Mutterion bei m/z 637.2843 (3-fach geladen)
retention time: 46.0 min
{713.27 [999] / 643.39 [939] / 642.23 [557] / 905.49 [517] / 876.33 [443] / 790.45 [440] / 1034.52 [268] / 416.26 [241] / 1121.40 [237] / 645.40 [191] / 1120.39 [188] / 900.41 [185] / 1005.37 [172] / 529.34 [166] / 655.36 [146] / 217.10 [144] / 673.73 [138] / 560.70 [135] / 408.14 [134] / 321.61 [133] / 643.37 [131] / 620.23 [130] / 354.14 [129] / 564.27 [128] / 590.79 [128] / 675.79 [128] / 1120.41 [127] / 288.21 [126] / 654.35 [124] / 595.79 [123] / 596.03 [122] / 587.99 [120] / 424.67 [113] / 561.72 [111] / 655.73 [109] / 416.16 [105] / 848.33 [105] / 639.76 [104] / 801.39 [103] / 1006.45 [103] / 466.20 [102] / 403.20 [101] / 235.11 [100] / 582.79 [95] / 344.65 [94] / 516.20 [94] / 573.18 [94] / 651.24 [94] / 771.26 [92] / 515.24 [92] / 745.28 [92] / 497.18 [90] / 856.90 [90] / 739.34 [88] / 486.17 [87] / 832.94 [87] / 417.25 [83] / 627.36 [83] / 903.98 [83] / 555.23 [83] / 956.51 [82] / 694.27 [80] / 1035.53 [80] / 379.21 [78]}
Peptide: SEHC[Carbamidomethyl]GAAYEDFNIQLR (confident)
Modifications: carbamidomethylation on C4; Molecular formula: C81H120N24O28S; Calculated mass: 1908.8425 Da; Backbone bonds with an ion: 10 of 15; Protein match: Mucin-5AC (MUC5AC, P98088); Location: 108-123; Protein's organism: Homo sapiens; Measured neutral mass: 1908.831 Da; Peptide ends: one end was not made by the enzyme; Order not fixed by the main ion series: S1-H3, C4-A6, L15-R16
What each peak is:
* 288.21 = y2
* 416.26 = y3
* 529.34 = y4
* 643.39 = y5
* 790.45 = y6
* 905.49 = y7
* 1034.52 = y8
* 354.14 = b3
* 642.23 = b6
* 321.61 = b6++
* 713.27 = b7
* 876.33 = b8
* 1005.37 = b9
* 1120.41 = b10
* 560.70 = b10++
* 590.79 = y9-NH3++
* 848.33 = a8
* 235.11 = internal-AY
* 408.14 = internal-YED

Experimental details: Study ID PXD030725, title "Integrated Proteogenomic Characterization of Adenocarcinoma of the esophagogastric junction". The sample under study is from Homo sapiens. Proteins were cut into peptides with trypsin. Tandem mass spectra were obtained on autoflex.